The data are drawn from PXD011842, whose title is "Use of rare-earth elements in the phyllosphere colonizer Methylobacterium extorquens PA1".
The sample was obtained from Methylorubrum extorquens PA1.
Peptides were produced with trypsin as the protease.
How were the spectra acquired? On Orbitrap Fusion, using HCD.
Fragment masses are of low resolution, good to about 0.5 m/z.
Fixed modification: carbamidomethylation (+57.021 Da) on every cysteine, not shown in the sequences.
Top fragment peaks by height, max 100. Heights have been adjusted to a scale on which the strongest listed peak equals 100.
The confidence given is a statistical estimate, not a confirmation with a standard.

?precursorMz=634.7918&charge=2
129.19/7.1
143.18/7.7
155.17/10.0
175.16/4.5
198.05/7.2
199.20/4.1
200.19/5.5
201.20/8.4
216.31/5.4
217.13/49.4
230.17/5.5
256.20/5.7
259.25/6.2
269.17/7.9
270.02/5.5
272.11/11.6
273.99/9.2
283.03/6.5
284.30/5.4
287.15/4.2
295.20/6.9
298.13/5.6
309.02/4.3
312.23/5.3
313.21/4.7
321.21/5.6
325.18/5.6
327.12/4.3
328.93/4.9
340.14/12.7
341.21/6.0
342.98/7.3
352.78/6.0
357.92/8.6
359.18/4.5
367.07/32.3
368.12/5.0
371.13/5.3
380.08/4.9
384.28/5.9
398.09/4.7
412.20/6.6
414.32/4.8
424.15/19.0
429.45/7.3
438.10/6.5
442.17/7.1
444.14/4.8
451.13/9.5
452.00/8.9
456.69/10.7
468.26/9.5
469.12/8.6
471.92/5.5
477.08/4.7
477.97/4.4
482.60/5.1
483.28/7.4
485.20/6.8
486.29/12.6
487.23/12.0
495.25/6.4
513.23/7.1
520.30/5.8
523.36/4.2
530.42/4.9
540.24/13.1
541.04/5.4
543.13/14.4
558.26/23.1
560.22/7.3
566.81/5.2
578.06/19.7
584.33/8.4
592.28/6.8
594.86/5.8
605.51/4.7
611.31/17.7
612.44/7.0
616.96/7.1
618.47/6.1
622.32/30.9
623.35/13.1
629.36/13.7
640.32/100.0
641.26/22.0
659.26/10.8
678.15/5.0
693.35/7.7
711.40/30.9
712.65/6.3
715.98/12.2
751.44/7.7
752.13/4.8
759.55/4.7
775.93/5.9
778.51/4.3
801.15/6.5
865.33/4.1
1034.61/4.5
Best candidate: AGSAAEAAPGPDGPT
Reliability: 99%
Could also be: none found
PTMs: none | Chemical formula: C52H81N15O22 | Theoretical neutral mass: 1267.5681 Da | Intensity explained: 40% | Bond coverage: 8 of 14 | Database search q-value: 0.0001 | Source protein: Pyridoxamine 5'-phosphate oxidase-related FMN-binding (Mchl_1401, B7KR77) | Neutral mass: 1267.569 Da | Stretches of unproven order: A1-G2, S3-A4, A5-A7, P11-D12, P14-T15
Peaks accounted for: 217.13 is y2, 273.99 is y3, 486.29 is y5, 543.13 is y6, 640.32 is y7, 711.40 is y8, 129.19 is b2, 287.15 is b4, 558.26 is b7, 629.36 is b8, 371.13 is y4-H2O, 468.26 is y5-H2O, 693.35 is y8-H2O, 198.05 is b3-H2O, 269.17 is b4-H2O, 340.14 is b5-H2O, 540.24 is b7-H2O, 611.31 is b8-H2O, 259.25 is a4, 612.44 is b8-H2O isotope, 641.26 is y7 isotope